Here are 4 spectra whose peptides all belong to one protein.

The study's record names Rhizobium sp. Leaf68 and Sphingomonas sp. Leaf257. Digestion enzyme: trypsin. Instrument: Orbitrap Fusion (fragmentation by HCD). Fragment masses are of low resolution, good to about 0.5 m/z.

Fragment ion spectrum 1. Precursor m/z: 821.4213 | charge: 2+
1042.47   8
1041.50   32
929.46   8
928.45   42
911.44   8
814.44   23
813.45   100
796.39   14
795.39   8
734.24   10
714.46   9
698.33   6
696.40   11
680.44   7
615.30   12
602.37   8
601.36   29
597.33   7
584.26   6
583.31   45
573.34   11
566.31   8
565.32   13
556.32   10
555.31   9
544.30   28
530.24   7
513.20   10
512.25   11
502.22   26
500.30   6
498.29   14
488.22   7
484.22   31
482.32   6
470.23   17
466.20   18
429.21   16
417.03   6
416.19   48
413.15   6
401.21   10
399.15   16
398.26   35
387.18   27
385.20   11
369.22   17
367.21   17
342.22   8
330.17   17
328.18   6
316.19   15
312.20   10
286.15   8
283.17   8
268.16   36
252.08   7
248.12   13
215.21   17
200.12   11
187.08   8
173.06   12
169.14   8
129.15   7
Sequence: ATLTDVIDPTAKPAND (high, 99%)
Fragment annotation: 173.06 b2; 248.12 y2; 268.16 b3-H2O; 286.15 b3; 369.22 b4-H2O; 387.18 b4; 398.26 y8-H2O²⁺ or y4-H2O; 416.19 y4; 417.03 y4 iso1; 484.22 b5-H2O; 502.22 b5; 544.30 y5; 573.34 a6; 583.31 b6-H2O; 597.33 y6-H2O; 601.36 b6; 602.37 b6 iso1; 615.30 y6; 696.40 b7-H2O; 698.33 y7-H2O; 714.46 b7; 795.39 y8-H2O; 796.39 y8-NH3; 813.45 y8; 814.44 y8 iso1; 911.44 y9-NH3; 928.45 y9; 929.46 y9 iso1; 1041.50 y10; 1042.47 y10 iso1

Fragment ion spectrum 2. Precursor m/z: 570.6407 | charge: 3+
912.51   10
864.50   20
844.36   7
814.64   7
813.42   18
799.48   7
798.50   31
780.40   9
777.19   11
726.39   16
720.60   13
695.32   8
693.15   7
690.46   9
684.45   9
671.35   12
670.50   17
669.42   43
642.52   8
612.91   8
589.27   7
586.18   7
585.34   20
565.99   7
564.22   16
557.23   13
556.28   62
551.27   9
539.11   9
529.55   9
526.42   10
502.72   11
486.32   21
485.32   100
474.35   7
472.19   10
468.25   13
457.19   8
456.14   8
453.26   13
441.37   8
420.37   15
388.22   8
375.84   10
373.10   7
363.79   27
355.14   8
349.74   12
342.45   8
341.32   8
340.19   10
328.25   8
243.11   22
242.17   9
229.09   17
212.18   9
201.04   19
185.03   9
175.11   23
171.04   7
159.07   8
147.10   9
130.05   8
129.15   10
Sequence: VEDQLVEVEIAPNVR (high, 99%)
Fragment annotation: 175.11 y1; 201.04 a2; 229.09 b2; 388.22 y3; 468.25 y4-NH3; 472.19 b4; 485.32 y4; 486.32 y4 iso1; 556.28 y5; 557.23 y5 iso1; 585.34 b5; 586.18 b5 iso1; 669.42 y6; 670.50 y6 iso1; 780.40 y7-H2O; 798.50 y7; 799.48 y7 iso1; 813.42 b7; 912.51 b8

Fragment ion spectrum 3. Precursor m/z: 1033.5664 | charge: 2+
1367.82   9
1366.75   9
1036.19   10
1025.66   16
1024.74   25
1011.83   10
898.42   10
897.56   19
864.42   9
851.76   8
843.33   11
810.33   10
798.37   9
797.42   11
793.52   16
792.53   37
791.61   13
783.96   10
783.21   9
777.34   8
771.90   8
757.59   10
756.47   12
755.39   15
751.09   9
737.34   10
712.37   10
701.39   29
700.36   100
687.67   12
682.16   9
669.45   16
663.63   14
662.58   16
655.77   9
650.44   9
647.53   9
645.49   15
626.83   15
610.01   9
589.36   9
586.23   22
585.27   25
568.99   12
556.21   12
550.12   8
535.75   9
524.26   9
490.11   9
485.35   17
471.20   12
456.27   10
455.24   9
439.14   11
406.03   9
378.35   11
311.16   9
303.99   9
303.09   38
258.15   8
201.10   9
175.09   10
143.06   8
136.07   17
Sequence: VTRVEDQLVEVEIAPNVR (high, 99%)
Fragment annotation: 175.09 y1; 201.10 b2; 456.27 b4; 485.35 y4; 556.21 y5; 585.27 b5; 669.45 y6; 700.36 b6; 701.39 b6 iso1; 791.61 b14²⁺; 897.56 y8; 898.42 y8 iso1; 1024.74 prec-H2O²⁺; 1366.75 y12

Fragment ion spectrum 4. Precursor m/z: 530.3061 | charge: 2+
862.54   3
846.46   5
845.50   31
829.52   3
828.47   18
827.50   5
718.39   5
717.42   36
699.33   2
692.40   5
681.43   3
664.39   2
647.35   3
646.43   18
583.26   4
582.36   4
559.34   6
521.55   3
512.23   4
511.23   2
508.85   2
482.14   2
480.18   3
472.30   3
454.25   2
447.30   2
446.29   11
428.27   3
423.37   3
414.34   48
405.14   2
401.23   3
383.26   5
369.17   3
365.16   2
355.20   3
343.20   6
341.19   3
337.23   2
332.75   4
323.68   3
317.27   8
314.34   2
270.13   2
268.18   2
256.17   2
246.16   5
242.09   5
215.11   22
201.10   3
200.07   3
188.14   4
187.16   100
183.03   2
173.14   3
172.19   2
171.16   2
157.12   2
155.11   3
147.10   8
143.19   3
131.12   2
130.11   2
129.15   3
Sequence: TLQASIEAVK (high, 99%)
Fragment annotation: 129.15 y1-H2O; 147.10 y1; 187.16 a2; 215.11 b2; 246.16 y2; 317.27 y3; 323.68 y6²⁺; 343.20 b3; 414.34 b4; 428.27 y4-H2O; 446.29 y4; 447.30 y4 iso1; 559.34 y5; 646.43 y6; 647.35 y6 iso1; 699.33 y7-H2O; 717.42 y7; 718.39 y7 iso1; 827.50 y8-H2O; 828.47 y8-NH3; 829.52 y8-NH3 iso1; 845.50 y8; 846.46 y8 iso1

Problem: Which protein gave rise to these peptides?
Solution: Sec translocon accessory complex subunit YajC (yajC, A0A147J7L9, Sphingomonas sanguinis).

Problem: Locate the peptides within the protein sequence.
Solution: TLQASIEAVK (48-57), VTRVEDQLVEVEIAPNVR (72-89), VEDQLVEVEIAPNVR (75-89), ATLTDVIDPTAKPAND (95-110).

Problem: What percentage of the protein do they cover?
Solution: Coverage 40% (44/110 residues).